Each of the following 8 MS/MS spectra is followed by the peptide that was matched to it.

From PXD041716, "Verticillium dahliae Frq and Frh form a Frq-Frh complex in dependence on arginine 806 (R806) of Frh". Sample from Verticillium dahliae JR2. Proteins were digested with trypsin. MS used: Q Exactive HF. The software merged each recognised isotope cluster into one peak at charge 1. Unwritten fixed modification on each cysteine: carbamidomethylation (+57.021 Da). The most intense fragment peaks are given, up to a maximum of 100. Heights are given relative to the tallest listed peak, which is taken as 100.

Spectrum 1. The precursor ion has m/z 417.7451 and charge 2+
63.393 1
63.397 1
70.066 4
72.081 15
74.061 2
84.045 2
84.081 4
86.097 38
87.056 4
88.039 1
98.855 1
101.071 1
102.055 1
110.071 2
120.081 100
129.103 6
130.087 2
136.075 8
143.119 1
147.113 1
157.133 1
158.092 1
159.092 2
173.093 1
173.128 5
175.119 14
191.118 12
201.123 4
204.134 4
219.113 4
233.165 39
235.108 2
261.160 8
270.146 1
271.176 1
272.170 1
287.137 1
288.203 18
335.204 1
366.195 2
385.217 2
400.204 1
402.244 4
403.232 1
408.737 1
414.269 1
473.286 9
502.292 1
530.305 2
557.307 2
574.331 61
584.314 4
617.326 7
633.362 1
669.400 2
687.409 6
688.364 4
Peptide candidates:
#1 FLTANLR (confidence 0.99)
Elemental formula: C38H63N11O10 | Calculated mass: 833.4759 Da | Share of listed intensity explained: 74%
Peak assignments: 74.06 = immonium T | 86.10 = immonium L/I | 87.06 = immonium N | 120.08 = immonium F | 158.09 = y1-NH3 | 173.09 = int TA | 175.12 = y1 | 233.17 = a2 | 261.16 = b2 | 271.18 = y2-NH3 | 287.14 = int TAN | 288.20 = y2 | 335.20 = y6-H2O²⁺ | 385.22 = y3-NH3 | 402.24 = y3 | 408.74 = precursor-H2O²⁺ | 473.29 = y4 | 557.31 = y5-NH3 | 574.33 = y5 | 669.40 = y6-H2O | 687.41 = y6

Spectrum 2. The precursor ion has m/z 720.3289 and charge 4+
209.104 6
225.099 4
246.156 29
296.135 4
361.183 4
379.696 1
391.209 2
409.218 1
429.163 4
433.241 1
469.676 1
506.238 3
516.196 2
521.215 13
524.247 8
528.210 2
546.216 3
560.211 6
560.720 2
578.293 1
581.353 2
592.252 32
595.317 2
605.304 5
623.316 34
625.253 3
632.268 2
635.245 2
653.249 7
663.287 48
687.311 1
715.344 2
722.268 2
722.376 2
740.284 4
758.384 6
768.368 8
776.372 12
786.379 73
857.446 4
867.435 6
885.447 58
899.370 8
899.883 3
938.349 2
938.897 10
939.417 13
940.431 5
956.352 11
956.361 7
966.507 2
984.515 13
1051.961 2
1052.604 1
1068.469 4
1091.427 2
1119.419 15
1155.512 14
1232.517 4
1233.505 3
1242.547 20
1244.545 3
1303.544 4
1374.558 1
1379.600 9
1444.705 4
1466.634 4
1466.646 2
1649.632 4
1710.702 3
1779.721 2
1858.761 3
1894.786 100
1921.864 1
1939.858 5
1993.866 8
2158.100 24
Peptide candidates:
#1 AHSIDVYVVPSEDSHSSEYIAACDAR (confidence 0.98)
Elemental formula: C122H184N34O45S | Calculated mass: 2877.2876 Da | Share of listed intensity explained: 80%
Peak assignments: 209.10 = b2 | 225.10 = int HS | 246.16 = y2 | 296.14 = b3 | 361.18 = y3 | 391.21 = b4-H2O | 409.22 = b4 | 429.16 = int PSED | 506.24 = b5-H2O | 516.20 = int PSEDS | 521.22 = y4 | 524.25 = b5 | 592.25 = y5 | 595.32 = a6 | 605.30 = b6-H2O | 623.32 = b6 | 632.27 = y17³⁺ | 653.25 = int PSEDSH | 663.29 = y6 | 758.38 = a7 | 768.37 = b7-H2O | 776.37 = y7 | 786.38 = b7 | 857.45 = a8 | 867.44 = b8-H2O | 885.45 = b8 | 899.37 = y16²⁺ | 938.90 = y17-H2O²⁺ | 966.51 = b9-H2O | 984.52 = b9 | 1051.96 = b19²⁺ | 1068.47 = y9 | 1155.51 = y10 | 1242.55 = y11 | 1379.60 = y12 | 1466.63 = y13 | 1710.70 = y15 | 1779.72 = y16-H2O | 1894.79 = y17 | 1921.86 = b18-H2O | 1939.86 = b18 | 1993.87 = y18

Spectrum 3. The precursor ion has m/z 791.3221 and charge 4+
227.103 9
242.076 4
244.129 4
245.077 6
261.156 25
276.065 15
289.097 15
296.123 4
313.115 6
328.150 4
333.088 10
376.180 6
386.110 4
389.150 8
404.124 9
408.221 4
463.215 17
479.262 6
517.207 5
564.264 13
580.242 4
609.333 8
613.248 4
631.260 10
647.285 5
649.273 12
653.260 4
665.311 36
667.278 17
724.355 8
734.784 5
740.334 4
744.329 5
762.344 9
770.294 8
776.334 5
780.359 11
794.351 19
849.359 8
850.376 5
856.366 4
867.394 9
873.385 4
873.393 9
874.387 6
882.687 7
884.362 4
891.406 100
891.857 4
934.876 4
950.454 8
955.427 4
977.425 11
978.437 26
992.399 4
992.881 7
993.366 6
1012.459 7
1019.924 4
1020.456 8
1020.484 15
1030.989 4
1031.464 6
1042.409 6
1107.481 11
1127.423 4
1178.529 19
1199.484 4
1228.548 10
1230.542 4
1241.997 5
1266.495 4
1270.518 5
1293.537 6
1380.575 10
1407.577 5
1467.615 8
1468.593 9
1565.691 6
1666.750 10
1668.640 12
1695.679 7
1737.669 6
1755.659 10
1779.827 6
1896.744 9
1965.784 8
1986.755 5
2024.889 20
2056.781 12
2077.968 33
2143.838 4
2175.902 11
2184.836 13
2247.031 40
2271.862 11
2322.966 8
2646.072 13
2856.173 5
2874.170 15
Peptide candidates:
#1 AGCDLYCFHYEAAHSSDAESPETTSDNK (confidence 0.99)
Elemental formula: C131H188N36O52S2 | Calculated mass: 3161.2615 Da | Share of listed intensity explained: 53% | Protein match: Ribulose-phosphate 3-epimerase (BJF96_g2264, A0A2J8FH11) | Protein positions: 92-119 | Taxon: Verticillium dahliae
Peak assignments: 227.10 = int PE | 244.13 = y2-NH3 | 261.16 = y2 | 276.07 = int CD | 289.10 = b3 | 328.15 = int PET | 333.09 = int GCD | 376.18 = y3 | 386.11 = b4-H2O | 389.15 = int CDL | 404.12 = b4 | 463.22 = y4 | 517.21 = b5 | 564.26 = y5 | 631.26 = int PETTSD | 647.29 = y12²⁺ | 665.31 = y6 | 776.33 = y7-H2O | 794.35 = y7 | 873.39 = y8-H2O | 874.39 = y8-NH3 | 882.69 = y23³⁺ | 891.41 = y8 | 891.86 = b15²⁺ | 978.44 = y9 | 992.88 = b17²⁺ | 1019.92 = y19²⁺ | 1107.48 = y10 | 1127.42 = b20-H2O²⁺ | 1178.53 = y11 | 1242.00 = y22²⁺ | 1293.54 = y12 | 1380.58 = y13 | 1467.62 = y14 | 1695.68 = b14 | 2175.90 = y20 | 2184.84 = b19 | 2271.86 = b20 | 2322.97 = y21 | 2646.07 = y23 | 2856.17 = y25-H2O | 2874.17 = y25

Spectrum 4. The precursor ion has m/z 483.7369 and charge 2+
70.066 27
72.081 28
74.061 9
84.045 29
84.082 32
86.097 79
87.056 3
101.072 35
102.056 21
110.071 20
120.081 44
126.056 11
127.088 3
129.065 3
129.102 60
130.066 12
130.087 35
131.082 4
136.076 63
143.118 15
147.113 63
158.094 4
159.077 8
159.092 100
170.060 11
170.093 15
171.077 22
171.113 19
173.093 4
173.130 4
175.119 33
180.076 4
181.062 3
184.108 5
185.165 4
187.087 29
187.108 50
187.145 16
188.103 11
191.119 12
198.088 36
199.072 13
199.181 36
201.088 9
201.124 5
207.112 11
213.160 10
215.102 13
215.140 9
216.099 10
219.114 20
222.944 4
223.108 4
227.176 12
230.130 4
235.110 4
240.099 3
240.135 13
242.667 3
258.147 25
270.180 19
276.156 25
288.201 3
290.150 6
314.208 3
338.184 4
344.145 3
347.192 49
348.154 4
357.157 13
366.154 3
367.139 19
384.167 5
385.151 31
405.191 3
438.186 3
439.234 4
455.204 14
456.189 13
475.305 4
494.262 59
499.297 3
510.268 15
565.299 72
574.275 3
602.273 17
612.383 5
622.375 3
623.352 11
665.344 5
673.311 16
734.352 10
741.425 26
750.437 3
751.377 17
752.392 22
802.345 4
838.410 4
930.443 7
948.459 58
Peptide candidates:
#1 QSWAFAEK (confidence 0.99)
Elemental formula: C45H63N11O13 | Calculated mass: 965.4607 Da | Share of listed intensity explained: 49% | Protein match: Proteasome subunit beta (BJF96_g2146, A0A2J8CBR0) | Protein positions: 260-267 | Taxon: Verticillium dahliae
Peak assignments: 84.05 = immonium E-H2O | 84.08 = immonium K-NH3 | 101.07 = a1 | 102.06 = immonium E | 120.08 = immonium F | 129.10 = y1-H2O | 130.09 = y1-NH3 | 147.11 = y1 | 159.09 = immonium W | 188.10 = a2 | 198.09 = b2-H2O | 199.07 = b2-NH3 | 216.10 = b2 | 258.15 = y2-H2O | 276.16 = y2 | 290.15 = int AFA | 347.19 = y3 | 348.15 = int FAE | 384.17 = b3-H2O | 385.15 = b3-NH3 | 405.19 = int WAF | 455.20 = b4-H2O | 456.19 = b4-NH3 | 494.26 = y4 | 565.30 = y5 | 602.27 = b5-H2O | 673.31 = b6-H2O | 734.35 = y6-NH3 | 751.38 = y6 | 802.35 = b7-H2O | 838.41 = y7

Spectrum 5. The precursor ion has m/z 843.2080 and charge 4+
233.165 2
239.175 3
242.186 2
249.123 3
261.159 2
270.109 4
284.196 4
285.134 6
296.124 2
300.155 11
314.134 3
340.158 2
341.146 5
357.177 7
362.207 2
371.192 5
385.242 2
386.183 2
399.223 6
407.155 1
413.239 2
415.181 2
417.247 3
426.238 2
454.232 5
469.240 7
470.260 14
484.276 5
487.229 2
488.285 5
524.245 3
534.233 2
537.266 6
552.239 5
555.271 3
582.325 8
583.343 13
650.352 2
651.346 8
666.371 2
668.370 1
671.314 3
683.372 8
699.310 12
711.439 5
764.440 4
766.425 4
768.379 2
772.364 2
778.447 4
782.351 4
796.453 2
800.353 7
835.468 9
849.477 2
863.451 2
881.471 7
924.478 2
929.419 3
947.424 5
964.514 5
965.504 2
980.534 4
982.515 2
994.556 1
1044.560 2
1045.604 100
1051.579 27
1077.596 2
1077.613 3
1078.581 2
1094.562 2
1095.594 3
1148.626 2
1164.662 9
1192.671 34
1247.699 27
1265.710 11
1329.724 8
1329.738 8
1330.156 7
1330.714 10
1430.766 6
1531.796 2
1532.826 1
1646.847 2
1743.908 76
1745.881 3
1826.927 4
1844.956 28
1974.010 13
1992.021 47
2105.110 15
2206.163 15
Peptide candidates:
#1 VAIDALKPGDAITIFTPDTTHFPIALYAIER (confidence 0.99)
Elemental formula: C157H245N37O45 | Calculated mass: 3368.8020 Da | Share of listed intensity explained: 79% | Protein match: Gfo/Idh/MocA-like oxidoreductase N-terminal domain-containing protein (BJF96_g6071, A0A2J8C1F0) | Protein positions: 98-128 | Taxon: Verticillium dahliae
Peak assignments: 233.17 = int IF-CO | 242.19 = int LK | 249.12 = int FT | 261.16 = int IF | 270.11 = int PGD | 284.20 = b3 | 285.13 = int HF | 296.12 = int TPD-H2O | 300.16 = int AID | 314.13 = int TPD | 341.15 = int PGDA | 357.18 = int GDAI | 362.21 = int TIF | 371.19 = int AIDA | 386.18 = int THF | 399.22 = b4 | 413.24 = int IDAL | 415.18 = int TPDT | 417.25 = y3 | 454.23 = int PGDAI | 470.26 = b5 | 487.23 = int TTHF | 488.29 = y4 | 552.24 = int PDTTH | 583.34 = b6 | 651.35 = y5 | 699.31 = int PDTTHF | 711.44 = b7 | 764.44 = y6 | 766.43 = y13²⁺ | 835.47 = y7 | 863.45 = y15-H2O²⁺ | 980.53 = b10 | 1045.60 = y9 | 1051.58 = b11 | 1094.56 = y19-H2O²⁺ | 1164.66 = b12 | 1192.67 = y10 | 1247.70 = b13-H2O | 1265.71 = b13 | 1329.74 = y11 | 1430.77 = y12 | 1646.85 = y14 | 1743.91 = y15 | 1826.93 = y16-H2O | 1844.96 = y16 | 1974.01 = y17-H2O | 1992.02 = y17 | 2105.11 = y18 | 2206.16 = y19

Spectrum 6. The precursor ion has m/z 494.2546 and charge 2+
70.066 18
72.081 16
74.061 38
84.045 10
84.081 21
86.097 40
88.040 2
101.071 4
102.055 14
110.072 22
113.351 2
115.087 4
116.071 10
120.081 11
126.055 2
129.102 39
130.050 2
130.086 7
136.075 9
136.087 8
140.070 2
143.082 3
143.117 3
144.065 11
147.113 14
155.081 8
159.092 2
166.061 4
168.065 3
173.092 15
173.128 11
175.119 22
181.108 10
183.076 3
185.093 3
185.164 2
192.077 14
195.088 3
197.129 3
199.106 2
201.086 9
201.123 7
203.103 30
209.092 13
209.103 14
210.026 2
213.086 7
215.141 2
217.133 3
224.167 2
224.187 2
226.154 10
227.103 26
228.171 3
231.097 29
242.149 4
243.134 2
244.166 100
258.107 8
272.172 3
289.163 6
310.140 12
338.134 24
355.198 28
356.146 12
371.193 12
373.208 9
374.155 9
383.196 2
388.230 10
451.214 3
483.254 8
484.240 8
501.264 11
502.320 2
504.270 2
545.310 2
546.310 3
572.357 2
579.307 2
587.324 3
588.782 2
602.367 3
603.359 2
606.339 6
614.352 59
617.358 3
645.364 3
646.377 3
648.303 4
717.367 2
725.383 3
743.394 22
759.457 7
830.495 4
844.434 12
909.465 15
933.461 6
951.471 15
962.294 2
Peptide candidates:
#1 [Acetyl]-TTELQEPK (confidence 0.99)
Elemental formula: C42H70N10O17 | Calculated mass: 986.4920 Da | Share of listed intensity explained: 53%
Peak assignments: 70.07 = immonium P | 74.06 = immonium T | 84.05 = immonium E-H2O | 84.08 = immonium K-NH3 | 86.10 = immonium L/I | 101.07 = immonium Q | 102.06 = immonium E | 116.07 = a1 | 129.10 = y1-H2O | 130.09 = y1-NH3 | 144.07 = b1 | 147.11 = y1 | 226.15 = y2-H2O | 227.10 = b2-H2O | 244.17 = y2 | 355.20 = y3-H2O | 356.15 = b3-H2O | 371.19 = int ELQ | 373.21 = y3 | 374.16 = b3 | 483.25 = y4-H2O | 484.24 = y4-NH3 | 501.26 = y4 | 614.35 = y5 | 725.38 = y6-H2O | 743.39 = y6 | 844.43 = y7

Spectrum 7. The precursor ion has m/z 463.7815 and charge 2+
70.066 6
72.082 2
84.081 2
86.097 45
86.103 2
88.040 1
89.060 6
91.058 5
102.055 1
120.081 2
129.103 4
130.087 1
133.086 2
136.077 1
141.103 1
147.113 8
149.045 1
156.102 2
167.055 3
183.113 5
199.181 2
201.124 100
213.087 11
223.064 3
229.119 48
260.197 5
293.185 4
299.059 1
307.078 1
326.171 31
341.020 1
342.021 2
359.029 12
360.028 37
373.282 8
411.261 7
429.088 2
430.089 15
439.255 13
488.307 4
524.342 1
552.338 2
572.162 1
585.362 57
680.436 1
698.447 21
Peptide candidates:
#1 DLLPDLLK (confidence 0.99)
Elemental formula: C43H75N9O13 | Calculated mass: 925.5484 Da | Share of listed intensity explained: 77% | Protein match: Pheromone-processing carboxypeptidase KEX1 (BJF96_g7121, A0A2J8DK41) | Protein positions: 357-364 | Taxon: Verticillium dahliae
Peak assignments: 70.07 = immonium P | 84.08 = immonium K-NH3 | 86.10 = immonium L/I | 88.04 = a1 | 129.10 = y1-H2O | 130.09 = y1-NH3 | 147.11 = y1 | 201.12 = a2 | 213.09 = int PD | 229.12 = b2 | 260.20 = y2 | 293.19 = y5²⁺ | 326.17 = int LPD | 373.28 = y3 | 411.26 = a4 | 439.26 = b4 | 488.31 = y4 | 585.36 = y5 | 680.44 = y6-H2O | 698.45 = y6

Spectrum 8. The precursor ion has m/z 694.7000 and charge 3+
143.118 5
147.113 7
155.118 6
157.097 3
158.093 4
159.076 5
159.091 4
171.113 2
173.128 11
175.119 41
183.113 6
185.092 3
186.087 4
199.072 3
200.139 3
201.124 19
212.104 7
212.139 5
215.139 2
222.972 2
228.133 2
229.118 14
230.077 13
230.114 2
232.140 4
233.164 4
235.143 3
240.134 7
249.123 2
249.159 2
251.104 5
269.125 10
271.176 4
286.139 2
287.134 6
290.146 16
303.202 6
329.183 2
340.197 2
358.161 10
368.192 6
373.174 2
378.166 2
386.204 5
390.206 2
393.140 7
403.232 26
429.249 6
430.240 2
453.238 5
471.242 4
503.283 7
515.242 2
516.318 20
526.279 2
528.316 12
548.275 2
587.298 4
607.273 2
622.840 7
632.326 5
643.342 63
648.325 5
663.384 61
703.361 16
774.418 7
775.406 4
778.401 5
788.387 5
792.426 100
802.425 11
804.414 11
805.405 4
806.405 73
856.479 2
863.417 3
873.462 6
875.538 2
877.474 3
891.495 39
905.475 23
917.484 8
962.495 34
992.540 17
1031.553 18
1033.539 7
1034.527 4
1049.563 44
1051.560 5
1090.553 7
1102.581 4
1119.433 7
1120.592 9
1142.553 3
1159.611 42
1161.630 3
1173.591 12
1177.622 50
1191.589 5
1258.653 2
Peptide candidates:
#1 KAASAVDYVGAGTVEFILDR (confidence 0.99)
Elemental formula: C93H148N24O30 | Calculated mass: 2081.0793 Da | Share of listed intensity explained: 78% | Protein match: Methylcrotonoyl-CoA carboxylase subunit alpha (BJF96_g6294, A0A2J8FHI3) | Protein positions: 294-313 | Taxon: Verticillium dahliae
Peak assignments: 143.12 = int AV-CO | 157.10 = int VG | 158.09 = y1-NH3 | 159.08 = int AS | 171.11 = int AV | 173.13 = int TV-CO | 175.12 = y1 | 183.11 = b2-NH3 | 186.09 = int GAG | 200.14 = b2 | 201.12 = int TV | 212.10 = int AAS-H2O | 228.13 = int VGA | 229.12 = int VE | 230.11 = int AAS | 271.18 = b3 | 286.14 = int AVD | 287.13 = int GAGT | 290.15 = y2 | 329.18 = int ASAV | 340.20 = b4-H2O | 373.17 = int SAVD | 378.17 = int VDY | 386.20 = y3-NH3 | 403.23 = y3 | 429.25 = b5 | 453.24 = b9²⁺ | 503.28 = int EFIL | 516.32 = y4 | 528.32 = b6 | 587.30 = b13-H2O²⁺ | 643.34 = b7 | 663.38 = y5 | 774.42 = y6-H2O | 775.41 = y6-NH3 | 788.39 = b8-H2O | 792.43 = y6 | 806.41 = b8 | 877.47 = a9 | 891.50 = y7 | 905.48 = b9 | 962.50 = b10 | 992.54 = y8 | 1031.55 = y9-H2O | 1033.54 = b11 | 1049.56 = y9 | 1090.55 = b12 | 1102.58 = y10-H2O | 1120.59 = y10 | 1159.61 = y11-H2O | 1173.59 = b13-H2O | 1177.62 = y11